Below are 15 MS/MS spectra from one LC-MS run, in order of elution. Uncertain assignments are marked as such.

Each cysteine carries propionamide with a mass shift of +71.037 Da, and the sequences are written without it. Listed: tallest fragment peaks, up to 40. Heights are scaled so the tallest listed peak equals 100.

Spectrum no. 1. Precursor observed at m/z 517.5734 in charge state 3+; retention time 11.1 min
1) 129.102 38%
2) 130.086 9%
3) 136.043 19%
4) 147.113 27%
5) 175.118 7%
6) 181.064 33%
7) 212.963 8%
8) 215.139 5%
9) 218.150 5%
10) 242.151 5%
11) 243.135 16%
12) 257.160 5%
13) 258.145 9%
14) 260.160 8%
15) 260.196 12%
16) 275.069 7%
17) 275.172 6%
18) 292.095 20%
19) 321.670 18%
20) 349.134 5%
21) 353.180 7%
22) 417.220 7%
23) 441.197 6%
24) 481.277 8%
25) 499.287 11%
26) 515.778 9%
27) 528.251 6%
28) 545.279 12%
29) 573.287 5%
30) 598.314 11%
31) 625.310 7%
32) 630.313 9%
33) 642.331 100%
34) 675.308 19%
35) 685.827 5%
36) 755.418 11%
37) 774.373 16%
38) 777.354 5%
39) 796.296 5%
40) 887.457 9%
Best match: M[Dioxidation]QNDM[Oxidation]KLPQNQR
Confidence in the match: probable
Elemental formula: C60H103N21O23S2; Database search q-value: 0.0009
Identified fragments: 175.118 y1, 417.220 y3, 545.279 y4, 642.331 y5, 321.670 y5++, 755.418 y6, 515.778 y8++, 573.287 y9++, 630.313 y10++, 292.095 b2, 796.296 b6, 528.251 y4-NH3, 625.310 y5-NH3, 598.314 y10-CH4SO++, 685.827 y11-NH3++, 275.069 b2-NH3, 136.043 a1

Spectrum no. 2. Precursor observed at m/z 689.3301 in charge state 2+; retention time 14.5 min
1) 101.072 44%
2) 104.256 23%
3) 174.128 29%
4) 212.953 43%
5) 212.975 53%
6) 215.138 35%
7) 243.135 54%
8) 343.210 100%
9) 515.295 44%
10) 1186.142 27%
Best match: IEETM[Oxidation]NQATPAR as its M+1 isotope
Confidence in the match: favoured
Identified fragments: 343.210 y3, 515.295 y5, 243.135 b2, 215.138 a2, 101.072 imm(Q)

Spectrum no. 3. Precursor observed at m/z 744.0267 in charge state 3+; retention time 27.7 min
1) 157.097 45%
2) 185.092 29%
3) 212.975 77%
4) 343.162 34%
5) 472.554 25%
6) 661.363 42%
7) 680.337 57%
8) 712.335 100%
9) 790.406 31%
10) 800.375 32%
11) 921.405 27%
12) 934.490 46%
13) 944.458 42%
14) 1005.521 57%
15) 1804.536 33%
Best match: SPSASSLSSM[Oxidation]SSVASSVSSKPSR as its M+1 isotope
Confidence in the match: probable
Elemental formula: C88H153N27O38S; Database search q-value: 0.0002
Identified fragments: 661.363 y6, 934.490 y9, 1005.521 y10, 800.375 y16++, 185.092 b2, 343.162 b4, 157.097 a2

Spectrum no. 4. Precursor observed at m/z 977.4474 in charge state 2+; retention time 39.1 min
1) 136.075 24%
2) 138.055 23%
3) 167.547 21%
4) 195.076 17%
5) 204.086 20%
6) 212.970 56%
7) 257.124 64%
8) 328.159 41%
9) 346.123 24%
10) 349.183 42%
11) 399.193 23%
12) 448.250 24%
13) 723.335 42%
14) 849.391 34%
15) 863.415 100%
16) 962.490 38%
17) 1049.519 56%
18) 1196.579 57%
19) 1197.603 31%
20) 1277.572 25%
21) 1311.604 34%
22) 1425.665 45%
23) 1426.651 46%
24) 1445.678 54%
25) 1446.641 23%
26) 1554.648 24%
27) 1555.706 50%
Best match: AANAAEN[Deamidated]DFSVSQAEVSSR
Confidence in the match: favoured
Alternatives: AANAAENDFSVSQAEVSSR as its M+1 isotope - outside chance
Identified fragments (top candidate): 349.183 y3, 448.250 y4, 863.415 y8, 962.490 y9, 1049.519 y10, 1196.579 y11, 1311.604 y12, 1426.651 y13, 1555.706 y14, 849.391 y16++, 257.124 b3, 328.159 b4, 399.193 b5

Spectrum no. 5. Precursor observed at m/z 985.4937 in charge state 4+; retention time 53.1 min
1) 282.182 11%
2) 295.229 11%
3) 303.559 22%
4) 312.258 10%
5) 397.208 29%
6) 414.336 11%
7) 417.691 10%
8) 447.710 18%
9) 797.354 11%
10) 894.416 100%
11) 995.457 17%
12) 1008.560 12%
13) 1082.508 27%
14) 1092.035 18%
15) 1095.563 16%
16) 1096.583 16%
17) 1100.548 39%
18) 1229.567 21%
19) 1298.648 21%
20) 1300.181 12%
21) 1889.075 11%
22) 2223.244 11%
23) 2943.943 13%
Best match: KPHTSLTTAASPVSTSAGSVM[Oxidation]TAPAIDIFSTPSSSNSTSK as its M+1 isotope
Confidence in the match: uncertain
Identified fragments: 797.354 y8, 894.416 y9, 447.710 y9++, 995.457 y10, 1082.508 y11, 1229.567 y12, 1008.560 b10, 1095.563 b11, 1100.548 b23++, 1298.648 b27++, 1092.035 b23-NH3++, 282.182 internal-PAI, 397.208 internal-PAID

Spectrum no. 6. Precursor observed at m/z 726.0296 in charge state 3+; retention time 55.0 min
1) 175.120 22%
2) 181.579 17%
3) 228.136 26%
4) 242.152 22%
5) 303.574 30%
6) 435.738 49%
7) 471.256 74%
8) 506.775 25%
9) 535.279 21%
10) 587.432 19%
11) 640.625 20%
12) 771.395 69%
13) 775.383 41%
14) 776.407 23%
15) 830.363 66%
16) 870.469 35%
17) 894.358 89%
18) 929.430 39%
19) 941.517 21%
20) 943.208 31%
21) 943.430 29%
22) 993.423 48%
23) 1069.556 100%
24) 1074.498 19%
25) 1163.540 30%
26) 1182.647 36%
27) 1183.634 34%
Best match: RLSVDEAVAAGLVGEEM[Oxidation]QER as its M+1 isotope
Confidence in the match: probable
Elemental formula: C89H151N27O34S; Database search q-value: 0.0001
Identified fragments: 175.120 y1, 894.358 y7, 993.423 y8, 1163.540 y10, 771.395 b7, 870.469 b8, 435.738 b8++, 941.517 b9, 471.256 b9++, 506.775 b10++, 1069.556 b11, 535.279 b11++, 1182.647 b12, 830.363 y7-CH4SO, 929.430 y8-CH4SO, 242.152 internal-AVA

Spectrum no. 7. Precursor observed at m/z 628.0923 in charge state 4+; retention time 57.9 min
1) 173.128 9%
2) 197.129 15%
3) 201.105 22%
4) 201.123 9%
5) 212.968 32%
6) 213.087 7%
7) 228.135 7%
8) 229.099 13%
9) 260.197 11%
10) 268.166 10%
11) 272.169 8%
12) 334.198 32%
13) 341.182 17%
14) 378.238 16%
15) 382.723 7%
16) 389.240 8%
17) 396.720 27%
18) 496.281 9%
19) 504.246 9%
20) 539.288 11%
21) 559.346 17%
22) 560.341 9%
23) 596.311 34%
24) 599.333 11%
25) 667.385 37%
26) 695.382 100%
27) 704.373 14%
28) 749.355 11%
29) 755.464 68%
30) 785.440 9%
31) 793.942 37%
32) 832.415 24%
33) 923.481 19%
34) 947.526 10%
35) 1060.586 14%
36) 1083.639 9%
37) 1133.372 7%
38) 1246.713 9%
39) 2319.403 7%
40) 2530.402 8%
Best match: LGRPDGVPMPDKYSLQPVAVELK
Confidence in the match: secure
Elemental formula: C113H185N29O33S; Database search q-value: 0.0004
Identified fragments: 260.197 y2, 389.240 y3, 559.346 y5, 755.464 y7, 378.238 y7++, 1083.639 y10, 1246.713 y11, 793.942 y14++, 539.288 b5, 596.311 b6, 695.382 b7, 396.720 b8++, 923.481 b9, 785.440 y14-NH3++, 667.385 a7, 173.128 internal-SL-CO, 197.129 internal-VP, 201.105 internal-PM-CO, 201.123 internal-SL, 213.087 internal-PD, 229.099 internal-PM, 268.166 internal-PVA, 341.182 internal-PDK, 504.246 internal-PDKY

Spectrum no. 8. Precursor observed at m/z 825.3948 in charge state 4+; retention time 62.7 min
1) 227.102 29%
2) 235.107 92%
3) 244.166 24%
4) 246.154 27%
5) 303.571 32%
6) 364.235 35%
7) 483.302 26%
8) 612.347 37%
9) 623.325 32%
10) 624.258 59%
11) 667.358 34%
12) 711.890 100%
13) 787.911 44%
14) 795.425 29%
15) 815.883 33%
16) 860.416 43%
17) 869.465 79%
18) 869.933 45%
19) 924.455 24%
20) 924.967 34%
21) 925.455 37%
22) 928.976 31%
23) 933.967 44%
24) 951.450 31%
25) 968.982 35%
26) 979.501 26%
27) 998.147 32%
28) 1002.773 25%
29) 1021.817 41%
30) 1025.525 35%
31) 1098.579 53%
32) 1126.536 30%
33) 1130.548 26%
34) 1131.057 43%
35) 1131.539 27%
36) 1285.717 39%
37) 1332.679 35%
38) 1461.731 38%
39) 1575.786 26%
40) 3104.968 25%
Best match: AYAANSHQEQM[Oxidation]LAQYIESFTQGSIEAHKK as its M+2 isotope
Confidence in the match: favoured
Identified fragments: 483.302 y4, 612.347 y5, 1098.579 y10, 623.325 y11++, 1332.679 y12, 1461.731 y13, 787.911 y14++, 968.982 y17++, 1025.525 y18++, 235.107 b2, 624.258 b11++, 795.425 y7-NH3, 924.455 y16-H2O++, 924.967 y16-NH3++

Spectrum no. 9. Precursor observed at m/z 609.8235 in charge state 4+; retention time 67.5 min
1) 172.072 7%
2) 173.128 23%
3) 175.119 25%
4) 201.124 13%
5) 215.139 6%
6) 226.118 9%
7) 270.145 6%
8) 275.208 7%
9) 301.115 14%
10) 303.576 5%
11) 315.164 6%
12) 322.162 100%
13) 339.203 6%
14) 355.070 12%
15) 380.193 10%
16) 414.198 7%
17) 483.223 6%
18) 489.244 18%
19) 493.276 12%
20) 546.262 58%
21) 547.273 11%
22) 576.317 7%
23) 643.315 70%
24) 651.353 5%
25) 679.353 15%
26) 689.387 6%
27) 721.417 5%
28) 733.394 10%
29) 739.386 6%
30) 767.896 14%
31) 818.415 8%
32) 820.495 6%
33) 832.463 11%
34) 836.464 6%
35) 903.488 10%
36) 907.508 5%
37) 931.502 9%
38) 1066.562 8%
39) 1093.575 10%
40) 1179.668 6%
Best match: SINGELYAPLQHVSAVLPGGAADR as its M+1 isotope
Confidence in the match: probable
Elemental formula: C107H171N31O34; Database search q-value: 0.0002
Identified fragments: 175.119 y1, 489.244 y5, 546.262 y6, 643.315 y7, 322.162 y7++, 201.124 b2, 315.164 b3, 483.223 b5-H2O, 173.128 a2, 172.072 internal-NG, 301.115 internal-NGE, 339.203 internal-PLQ, 414.198 internal-INGE

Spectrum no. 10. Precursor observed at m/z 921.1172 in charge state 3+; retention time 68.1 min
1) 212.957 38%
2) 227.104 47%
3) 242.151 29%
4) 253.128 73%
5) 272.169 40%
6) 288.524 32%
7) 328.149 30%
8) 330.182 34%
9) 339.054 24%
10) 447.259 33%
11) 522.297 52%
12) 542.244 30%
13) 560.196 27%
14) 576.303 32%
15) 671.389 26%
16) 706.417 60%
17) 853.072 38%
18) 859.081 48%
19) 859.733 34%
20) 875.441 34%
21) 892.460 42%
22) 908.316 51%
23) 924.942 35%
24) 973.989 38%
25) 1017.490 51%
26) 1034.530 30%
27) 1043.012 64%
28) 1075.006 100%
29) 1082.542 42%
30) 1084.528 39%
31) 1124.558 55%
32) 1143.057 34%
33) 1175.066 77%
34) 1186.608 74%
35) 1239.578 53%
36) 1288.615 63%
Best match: VSPETVDSVVVGNVM[Oxidation]QSSSDAIYLAR plus a sodium ion in place of a proton (+21.982 Da), site not determined
Confidence in the match: uncertain
Identified fragments: 522.297 y4, 706.417 y6, 1017.490 y9, 973.989 y18++, 1075.006 y20++, 1124.558 y21++, 1175.066 y22++, 1239.578 y23++, 859.081 y24+++, 1043.012 y20-CH4SO++, 1143.057 y22-CH4SO++, 328.149 internal-PET, 542.244 internal-PETVD

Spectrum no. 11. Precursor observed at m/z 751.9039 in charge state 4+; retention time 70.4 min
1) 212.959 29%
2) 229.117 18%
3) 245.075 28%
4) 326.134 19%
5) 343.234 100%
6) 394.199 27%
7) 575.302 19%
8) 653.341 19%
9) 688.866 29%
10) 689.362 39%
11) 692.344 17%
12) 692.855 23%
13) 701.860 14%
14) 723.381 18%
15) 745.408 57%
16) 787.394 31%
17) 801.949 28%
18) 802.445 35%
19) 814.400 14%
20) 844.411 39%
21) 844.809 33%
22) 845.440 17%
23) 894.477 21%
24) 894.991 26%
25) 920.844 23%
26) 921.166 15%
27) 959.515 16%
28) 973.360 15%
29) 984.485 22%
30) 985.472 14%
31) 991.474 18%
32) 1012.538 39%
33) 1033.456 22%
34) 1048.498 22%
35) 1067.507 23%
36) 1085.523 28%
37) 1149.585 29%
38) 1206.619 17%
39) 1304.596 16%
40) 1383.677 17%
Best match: EDVEYRPLTLNALLAVGHGAGEAQGVPVK as its M+1 isotope
Confidence in the match: probable
Elemental formula: C133H215N37O42; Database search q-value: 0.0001
Identified fragments: 343.234 y3, 1012.538 y11, 1149.585 y12, 575.302 y12++, 1206.619 y13, 653.341 y14++, 688.866 y15++, 745.408 y16++, 801.949 y17++, 245.075 b2, 326.134 b3-H2O, 984.485 b8-H2O, 1085.523 b9-H2O, 1383.677 b12-H2O, 692.344 b12-H2O++, 229.117 internal-VE, 689.362 y15++ 13C, 802.445 y17++ 13C

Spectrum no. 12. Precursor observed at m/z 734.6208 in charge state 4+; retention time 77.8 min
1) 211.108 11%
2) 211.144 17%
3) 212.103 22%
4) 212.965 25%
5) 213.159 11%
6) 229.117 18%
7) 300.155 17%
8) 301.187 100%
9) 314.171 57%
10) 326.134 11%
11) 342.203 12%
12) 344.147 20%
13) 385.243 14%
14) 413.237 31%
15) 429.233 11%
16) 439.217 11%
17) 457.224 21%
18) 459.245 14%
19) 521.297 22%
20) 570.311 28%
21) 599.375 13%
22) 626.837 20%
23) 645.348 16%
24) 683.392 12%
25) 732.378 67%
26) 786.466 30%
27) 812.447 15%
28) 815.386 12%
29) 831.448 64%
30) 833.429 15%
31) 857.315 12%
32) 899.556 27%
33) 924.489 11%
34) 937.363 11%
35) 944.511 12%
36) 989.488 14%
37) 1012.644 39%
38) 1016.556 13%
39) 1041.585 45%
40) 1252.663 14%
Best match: LAEVLEAVMPHM[Oxidation]DQTPNPLVSSVFHR as its M+2 isotope
Confidence in the match: favoured
Alternatives: LAEVLEAVM[Oxidation]PHMDQTPNPLVSSVFHR as its M+2 isotope - outside chance
Identified fragments (top candidate): 459.245 y3, 645.348 y5, 732.378 y6, 831.448 y7, 1041.585 y9, 521.297 y9++, 1252.663 y11, 626.837 y11++, 989.488 y17++, 314.171 b3, 413.237 b4, 385.243 a4, 300.155 internal-AEV, 342.203 internal-EVL

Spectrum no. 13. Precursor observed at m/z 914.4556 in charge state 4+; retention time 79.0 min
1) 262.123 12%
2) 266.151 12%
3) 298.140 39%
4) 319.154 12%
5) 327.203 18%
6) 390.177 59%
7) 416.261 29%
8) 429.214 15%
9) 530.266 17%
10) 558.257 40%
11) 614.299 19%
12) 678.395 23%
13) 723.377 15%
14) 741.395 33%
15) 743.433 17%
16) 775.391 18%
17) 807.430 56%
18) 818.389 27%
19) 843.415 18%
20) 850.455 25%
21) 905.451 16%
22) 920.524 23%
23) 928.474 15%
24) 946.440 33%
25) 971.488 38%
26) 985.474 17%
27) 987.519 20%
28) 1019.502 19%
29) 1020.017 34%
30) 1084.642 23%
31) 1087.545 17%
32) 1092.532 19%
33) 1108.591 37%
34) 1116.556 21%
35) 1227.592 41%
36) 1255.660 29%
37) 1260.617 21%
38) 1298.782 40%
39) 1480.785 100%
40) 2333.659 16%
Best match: NQFPPAYAGISEVNQPAELM[Oxidation]PQFSTIEYVIQR as its M+1 isotope
Confidence in the match: probable
Elemental formula: C165H249N41O51S; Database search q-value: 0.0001
Identified fragments: 416.261 y3, 678.395 y5, 807.430 y6, 920.524 y7, 1108.591 y9, 1255.660 y10, 1480.785 y12, 1019.502 y17++, 390.177 b3, 818.389 b7, 946.440 b9, 987.519 y17-CH4SO++, 266.151 internal-PPA, 298.140 internal-PAE, 429.214 internal-PPAY, 558.257 internal-PAELM[Oxidation]

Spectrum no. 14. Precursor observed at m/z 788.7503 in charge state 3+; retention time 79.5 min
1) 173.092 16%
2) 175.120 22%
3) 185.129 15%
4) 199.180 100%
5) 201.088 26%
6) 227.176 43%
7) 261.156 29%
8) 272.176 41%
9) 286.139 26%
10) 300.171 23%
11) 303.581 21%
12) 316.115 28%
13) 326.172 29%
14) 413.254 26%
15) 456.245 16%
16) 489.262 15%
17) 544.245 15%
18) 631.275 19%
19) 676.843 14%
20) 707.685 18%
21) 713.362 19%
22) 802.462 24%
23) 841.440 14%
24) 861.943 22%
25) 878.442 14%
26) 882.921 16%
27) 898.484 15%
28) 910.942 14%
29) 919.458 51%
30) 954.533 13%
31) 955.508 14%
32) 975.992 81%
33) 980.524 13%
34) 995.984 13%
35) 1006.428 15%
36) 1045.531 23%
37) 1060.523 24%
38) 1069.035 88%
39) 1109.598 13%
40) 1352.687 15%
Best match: ILWLDEIQHAVNEANKDINK as its M+1 isotope
Confidence in the match: probable
Elemental formula: C105H167N29O33; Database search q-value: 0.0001
Identified fragments: 261.156 y2, 489.262 y4, 1045.531 y9, 1352.687 y12, 676.843 y12++, 861.943 y15++, 919.458 y16++, 975.992 y17++, 1069.035 y18++, 227.176 b2, 413.254 b3, 910.942 y16-NH3++, 1060.523 y18-NH3++, 199.180 a2, 173.092 internal-EA-CO, 201.088 internal-EA, 272.176 internal-LW-CO, 300.171 internal-LW

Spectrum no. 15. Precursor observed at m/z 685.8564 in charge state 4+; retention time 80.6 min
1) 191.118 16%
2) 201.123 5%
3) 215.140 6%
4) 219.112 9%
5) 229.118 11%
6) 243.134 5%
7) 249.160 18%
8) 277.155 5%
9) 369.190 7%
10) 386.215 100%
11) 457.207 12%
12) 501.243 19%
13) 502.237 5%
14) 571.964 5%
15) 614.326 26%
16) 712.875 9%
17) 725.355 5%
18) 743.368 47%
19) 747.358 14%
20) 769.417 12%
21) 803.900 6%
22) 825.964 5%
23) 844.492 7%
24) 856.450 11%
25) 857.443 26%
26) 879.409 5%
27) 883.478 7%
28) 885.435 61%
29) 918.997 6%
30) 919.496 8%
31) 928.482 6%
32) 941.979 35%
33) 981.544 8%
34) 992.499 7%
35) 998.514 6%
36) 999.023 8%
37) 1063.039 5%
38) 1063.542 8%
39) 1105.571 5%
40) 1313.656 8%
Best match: YLSDWILHREPPFDLIELDPNR as its M+2 isotope
Confidence in the match: probable
Elemental formula: C127H188N32O36; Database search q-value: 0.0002
Identified fragments: 386.215 y3, 501.243 y4, 614.326 y5, 743.368 y6, 856.450 y7, 277.155 b2, 1313.656 b10, 885.435 b14++, 941.979 b15++, 998.514 b16++, 1063.039 b17++, 369.190 y3-NH3, 725.355 y6-H2O, 249.160 a2, 201.123 internal-LS, 215.140 internal-IE-CO, 229.118 internal-DL, 243.134 internal-IE, 457.207 internal-PPFD, 999.023 b16++ 13C, 1063.542 b17++ 13C

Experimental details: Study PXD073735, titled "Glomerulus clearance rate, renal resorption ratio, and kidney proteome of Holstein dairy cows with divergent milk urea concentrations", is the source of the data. The material is from Bos taurus. Experimental condition: strain: German Holstein; material: kidney cortex and medulla; medium: total mixed ration, 15% crude protein. Proteins were subjected to digestion with trypsin. MS instrument: Q Exactive HF.